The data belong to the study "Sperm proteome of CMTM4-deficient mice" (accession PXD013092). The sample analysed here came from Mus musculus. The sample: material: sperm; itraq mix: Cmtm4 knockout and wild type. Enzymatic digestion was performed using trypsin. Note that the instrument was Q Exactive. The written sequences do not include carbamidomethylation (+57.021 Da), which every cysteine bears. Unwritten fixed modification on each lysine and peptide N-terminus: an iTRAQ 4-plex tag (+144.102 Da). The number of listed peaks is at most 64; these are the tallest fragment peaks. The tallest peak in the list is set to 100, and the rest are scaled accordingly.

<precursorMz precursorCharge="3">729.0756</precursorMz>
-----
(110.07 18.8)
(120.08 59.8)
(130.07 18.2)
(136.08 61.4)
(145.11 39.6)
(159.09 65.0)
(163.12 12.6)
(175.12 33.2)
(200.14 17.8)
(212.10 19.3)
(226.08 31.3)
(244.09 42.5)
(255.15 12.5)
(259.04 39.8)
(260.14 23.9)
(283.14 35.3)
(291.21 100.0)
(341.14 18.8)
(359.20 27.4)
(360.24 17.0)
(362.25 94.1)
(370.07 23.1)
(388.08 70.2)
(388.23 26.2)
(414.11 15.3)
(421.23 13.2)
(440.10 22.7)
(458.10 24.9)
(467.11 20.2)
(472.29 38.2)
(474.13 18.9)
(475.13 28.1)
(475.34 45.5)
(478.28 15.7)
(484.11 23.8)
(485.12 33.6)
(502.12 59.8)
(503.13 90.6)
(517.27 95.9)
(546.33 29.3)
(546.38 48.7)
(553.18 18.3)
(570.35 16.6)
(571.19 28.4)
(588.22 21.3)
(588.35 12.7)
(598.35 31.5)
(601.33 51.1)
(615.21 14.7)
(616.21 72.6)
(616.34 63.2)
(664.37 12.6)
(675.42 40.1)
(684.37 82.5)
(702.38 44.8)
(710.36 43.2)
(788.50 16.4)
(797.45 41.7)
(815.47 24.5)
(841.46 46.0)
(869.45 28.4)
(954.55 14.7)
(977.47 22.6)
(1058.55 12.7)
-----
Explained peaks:
- 291.21: y1 +K
- 362.25: y2 +A
- 475.34: y3 +I
- 546.38: y4 +A
- 675.42: y5 +E
- 788.50: y6 +L
- 260.14: b1 +D
- 359.20: b2 +V
- 472.29: b3 +L
- 601.33: b4 +E
- 702.38: b5 +T
- 815.47: b6 +L
- 954.55: y17-H2O^2+
- 684.37: b5-H2O
- 797.45: b6-H2O
- 212.10: int. GGP
- 283.14: int. PAN
- 159.09: imm(W)
- 145.11: intact tag
Proposed peptide: DVLETLWGGPANLEAIAK (confidence 0.99)
Mods: only the fixed ones
Molecular formula: C94[13C]6H161N23[15N]2O29
Calculated mass: 2184.2034 Da
Share of listed intensity explained: 37%
Protein: Ethylmalonyl-CoA decarboxylase (Echdc1, Q9D9V3)
Residues: 299-316
Taxon: Mus musculus
Precursor neutral mass: 2184.205 Da
Order not shown by the fragments: W7-N12